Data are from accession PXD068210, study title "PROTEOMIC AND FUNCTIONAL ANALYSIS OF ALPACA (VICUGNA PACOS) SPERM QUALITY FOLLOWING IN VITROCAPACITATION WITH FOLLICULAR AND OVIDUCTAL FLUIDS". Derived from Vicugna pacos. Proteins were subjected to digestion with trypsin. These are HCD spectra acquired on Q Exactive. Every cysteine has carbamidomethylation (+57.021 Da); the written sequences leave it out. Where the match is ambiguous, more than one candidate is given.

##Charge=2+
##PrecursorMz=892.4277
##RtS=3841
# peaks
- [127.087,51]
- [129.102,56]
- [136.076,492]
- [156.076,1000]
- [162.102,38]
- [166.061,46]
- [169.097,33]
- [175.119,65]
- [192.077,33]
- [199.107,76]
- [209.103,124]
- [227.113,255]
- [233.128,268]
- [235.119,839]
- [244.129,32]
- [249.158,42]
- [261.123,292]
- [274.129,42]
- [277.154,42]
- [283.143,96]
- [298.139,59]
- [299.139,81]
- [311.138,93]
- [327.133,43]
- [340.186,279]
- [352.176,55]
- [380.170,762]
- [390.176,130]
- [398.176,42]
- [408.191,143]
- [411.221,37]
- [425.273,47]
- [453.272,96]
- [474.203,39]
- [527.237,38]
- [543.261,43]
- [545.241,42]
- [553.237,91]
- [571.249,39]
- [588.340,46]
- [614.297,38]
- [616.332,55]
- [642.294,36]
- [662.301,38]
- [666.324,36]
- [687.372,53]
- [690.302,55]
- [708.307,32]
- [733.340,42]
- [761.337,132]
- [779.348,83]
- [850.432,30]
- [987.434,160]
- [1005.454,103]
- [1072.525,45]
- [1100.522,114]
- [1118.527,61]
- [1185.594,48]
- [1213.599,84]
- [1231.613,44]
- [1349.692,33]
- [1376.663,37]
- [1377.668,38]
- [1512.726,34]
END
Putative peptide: HPYFYAPELLYYAH, near certain
Modifications: none
Cleavages seen: 9 of 13
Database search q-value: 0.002
Source protein: Albumin (ALB, A0A6I9IHM8)
Position in protein: 169-182
Organism: Vicugna pacos
Residues whose order the peaks leave open: H1-P2, Y3-Y5, P7-E8
Fragment ions: 136.076 imm(Y) | 156.076 y1 | 169.097 internal-AP | 209.103 y2-H2O | 227.113 y2 | 233.128 internal-PY-CO | 235.119 b2 | 249.158 internal-LY-CO | 261.123 internal-PY | 277.154 internal-LY | 283.143 internal-YF-CO | 298.139 internal-APE | 299.139 internal-YY-CO | 311.138 internal-YF | 327.133 internal-YY | 340.186 internal-PEL | 380.170 b3-H2O | 390.176 y3 | 408.191 internal-PYF | 411.221 internal-APEL | 453.272 internal-PELL | 474.203 internal-YFY | 527.237 b4-H2O | 545.241 internal-YFYA | 553.237 y4 | 616.332 internal-PELLY | 642.294 internal-PYFYA | 666.324 y5 | 690.302 b5-H2O | 708.307 b5 | 761.337 b6-H2O | 779.348 b6 | 987.434 b8-H2O | 1005.454 b8 | 1100.522 b9-H2O | 1118.527 b9 | 1213.599 b10-H2O | 1231.613 b10 | 1376.663 b11-H2O | 1377.668 b11-H2O 13C